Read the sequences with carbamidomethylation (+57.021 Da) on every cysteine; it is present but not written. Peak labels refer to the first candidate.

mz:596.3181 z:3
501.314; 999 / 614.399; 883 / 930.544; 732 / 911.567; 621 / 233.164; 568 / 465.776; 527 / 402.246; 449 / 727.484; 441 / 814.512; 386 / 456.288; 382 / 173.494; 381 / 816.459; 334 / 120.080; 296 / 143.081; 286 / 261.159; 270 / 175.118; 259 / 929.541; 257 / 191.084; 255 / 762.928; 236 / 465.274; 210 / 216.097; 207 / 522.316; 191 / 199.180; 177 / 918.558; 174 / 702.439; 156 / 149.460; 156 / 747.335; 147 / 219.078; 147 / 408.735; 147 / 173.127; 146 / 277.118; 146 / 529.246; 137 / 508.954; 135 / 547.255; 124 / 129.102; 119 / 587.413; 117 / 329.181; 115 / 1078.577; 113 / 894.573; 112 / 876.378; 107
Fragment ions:
- y1, 175.118
- a2, 191.084
- int(SQ), 216.097
- b2, 219.078
- int(SQL), 329.181
- y3, 402.246
- y8 2+, 456.288
- y4, 501.314
- b5-H2O, 529.246
- b5, 547.255
- y5, 614.399
- y6, 727.484
- b7, 747.335
- y7, 814.512
- b8, 876.378
- y8, 911.567
Possible peptides:
1. SMSQLAEEPSLLVQVR | near certain
Modifications: none; Chemical formula: C76H131N21O26S; Theoretical neutral mass: 1785.9295 Da; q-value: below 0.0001; Precursor neutral mass: 1785.932 Da

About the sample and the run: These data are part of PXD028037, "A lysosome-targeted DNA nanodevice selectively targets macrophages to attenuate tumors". The analysed material came from Mus musculus. The proteins had been digested by trypsin. The spectra come from Orbitrap Fusion Lumos, and fragmentation was by HCD.